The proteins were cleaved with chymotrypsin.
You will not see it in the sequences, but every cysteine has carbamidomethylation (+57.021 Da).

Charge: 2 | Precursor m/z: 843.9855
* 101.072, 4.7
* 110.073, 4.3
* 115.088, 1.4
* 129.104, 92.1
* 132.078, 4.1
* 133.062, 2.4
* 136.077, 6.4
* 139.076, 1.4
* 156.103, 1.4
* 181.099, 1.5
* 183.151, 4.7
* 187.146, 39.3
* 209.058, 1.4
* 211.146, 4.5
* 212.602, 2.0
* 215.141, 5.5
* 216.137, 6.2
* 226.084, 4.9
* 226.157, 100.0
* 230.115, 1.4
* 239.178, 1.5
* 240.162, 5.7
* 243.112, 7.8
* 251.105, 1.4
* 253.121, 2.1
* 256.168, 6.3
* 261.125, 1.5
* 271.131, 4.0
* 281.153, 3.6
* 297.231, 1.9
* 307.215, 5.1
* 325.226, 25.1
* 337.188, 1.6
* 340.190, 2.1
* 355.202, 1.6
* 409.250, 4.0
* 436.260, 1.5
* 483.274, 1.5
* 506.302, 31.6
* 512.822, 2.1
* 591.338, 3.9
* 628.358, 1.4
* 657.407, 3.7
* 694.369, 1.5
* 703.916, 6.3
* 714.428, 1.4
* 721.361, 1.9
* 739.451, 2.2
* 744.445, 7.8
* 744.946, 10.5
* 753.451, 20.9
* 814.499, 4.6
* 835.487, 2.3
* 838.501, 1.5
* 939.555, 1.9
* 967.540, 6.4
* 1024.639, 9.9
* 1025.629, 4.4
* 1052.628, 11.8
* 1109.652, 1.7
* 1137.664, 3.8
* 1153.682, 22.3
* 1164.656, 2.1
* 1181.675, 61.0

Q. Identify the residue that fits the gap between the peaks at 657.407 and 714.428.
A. Difference 57.021, in line with glycine (G) (residue mass 57.021).

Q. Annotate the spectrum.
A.
281.153  y2
409.250  y3
506.302  y4
215.141  b2
657.407  b6
714.428  b7
939.555  b9
1052.628  b10
1181.675  b11
591.338  b11 2+
703.916  b13 2+
753.451  b14 2+
1164.656  b11-NH3
744.445  b14-H2O 2+
744.946  b14-NH3 2+
187.146  a2
1024.639  a10
1153.682  a11
835.487  precursor-NH3 2+
325.226  internal PKV
337.188  internal EPK-H2O
340.190  internal PLE
355.202  internal EPK
101.072  imm. Q
136.077  imm. Y

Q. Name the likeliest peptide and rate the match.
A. TISKARGQPLEPKVY, probability 0.98

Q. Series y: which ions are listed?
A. y2, y3 and y4.

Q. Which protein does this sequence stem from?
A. Ig gamma chain C region (P01870, Oryctolagus cuniculus), residues 211 to 225; number of other genes with the same peptide: 1.